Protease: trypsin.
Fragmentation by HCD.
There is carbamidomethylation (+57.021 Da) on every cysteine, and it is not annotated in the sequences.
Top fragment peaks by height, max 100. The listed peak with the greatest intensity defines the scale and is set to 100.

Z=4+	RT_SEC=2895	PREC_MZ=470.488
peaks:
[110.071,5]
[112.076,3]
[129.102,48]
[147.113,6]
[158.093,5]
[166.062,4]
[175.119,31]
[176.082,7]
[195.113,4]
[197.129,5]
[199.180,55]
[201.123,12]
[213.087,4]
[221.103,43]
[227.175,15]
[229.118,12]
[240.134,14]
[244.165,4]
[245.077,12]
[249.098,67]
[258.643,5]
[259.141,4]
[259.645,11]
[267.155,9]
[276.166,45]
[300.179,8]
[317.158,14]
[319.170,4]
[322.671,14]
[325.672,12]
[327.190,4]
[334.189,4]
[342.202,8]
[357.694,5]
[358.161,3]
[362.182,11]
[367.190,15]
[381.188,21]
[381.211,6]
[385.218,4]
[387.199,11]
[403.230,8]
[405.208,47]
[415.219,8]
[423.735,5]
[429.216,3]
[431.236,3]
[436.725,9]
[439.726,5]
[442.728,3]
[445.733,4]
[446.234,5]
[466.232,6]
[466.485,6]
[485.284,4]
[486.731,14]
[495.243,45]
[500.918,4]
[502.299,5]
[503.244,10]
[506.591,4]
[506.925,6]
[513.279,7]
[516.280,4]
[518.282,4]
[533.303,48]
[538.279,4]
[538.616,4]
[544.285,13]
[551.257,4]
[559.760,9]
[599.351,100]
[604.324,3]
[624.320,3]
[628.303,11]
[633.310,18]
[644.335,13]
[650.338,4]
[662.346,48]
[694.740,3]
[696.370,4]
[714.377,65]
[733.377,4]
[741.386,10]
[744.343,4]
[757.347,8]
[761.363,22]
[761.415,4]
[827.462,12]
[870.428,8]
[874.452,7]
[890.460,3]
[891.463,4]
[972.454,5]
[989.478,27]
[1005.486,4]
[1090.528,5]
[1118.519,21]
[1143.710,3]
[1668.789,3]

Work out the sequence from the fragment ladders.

The precursor ion (m/z 470.488, charge 4+) has a neutral mass of 1877.923 Da.

y series, reading in from the C-terminus, initial value water plus a proton (19.018):
y1 175.119: +156.101 = R
y2 276.166: +101.047 = T
y3 405.208: +129.042 = E
y4 533.303: +128.095 = K
y5 662.346: +129.043 = E
y6 761.415: +99.069 = V
y7 890.460: +129.045 = E
y8 1005.486: +115.026 = D
Difference between MH+ and the last y ion: 873.44 = a gap, not read here

b ladder (N-terminus first), start = proton (1.007):
b2 249.098: +248.091 = a gap that may be M(+15.99) + T (this step gives no order)
b3 362.182: +113.084 = L/I
b4 518.282: +156.100 = R
b5 633.310: +115.028 = D
b6 761.363: +128.053 = Q
b7 874.452: +113.089 = L/I
b8 989.478: +115.026 = D
b9 1118.519: +129.041 = E

Putting the steps together: [248.091 Da]LRDQLDEVEKETR. This is not a full sequence. L is written for L/I.

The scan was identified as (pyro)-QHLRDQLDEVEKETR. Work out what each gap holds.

248.091: (pyro)-QH, 248.091 by calculation
Peptide mass: 1877.923 Da (calculated).

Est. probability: 99%
Annotated peaks:
110.071: Imm-H
158.093: y1-NH3
175.119: y1
201.123: int LD-CO
221.103: a2
229.118: int LD
245.077: int DE
249.098: b2
258.643: y4-NH3²⁺
259.141: y2-NH3
259.645: b4²⁺
267.155: y4²⁺
276.166: y2
317.158: b5²⁺
322.671: y5-H2O²⁺
334.189: a3
358.161: int LDE
362.182: b3
381.188: b6²⁺
381.211: y6²⁺
385.218: int LRD
387.199: y3-H2O
405.208: y3
429.216: b7-NH3²⁺
436.725: y7-H2O²⁺
442.728: y14⁴⁺
445.733: y7²⁺
446.234: y7²⁺ M+1
466.232: precursor-NH3⁴⁺
466.485: precursor-NH3⁴⁺ M+1
486.731: b8-NH3²⁺
495.243: b8²⁺
503.244: y8²⁺
506.591: y12³⁺
506.925: y12³⁺ M+1
513.279: int LRDQ
516.280: y4-NH3
518.282: b4
533.303: y4
544.285: y13³⁺
551.257: b9-NH3²⁺
559.760: b9²⁺
633.310: b5
644.335: y5-H2O
662.346: y5
733.377: a6
744.343: b6-NH3
761.363: b6
761.415: y6
874.452: b7
890.460: y7
891.463: y7 M+1
972.454: b8-NH3
989.478: b8
1005.486: y8
1090.528: a9
1118.519: b9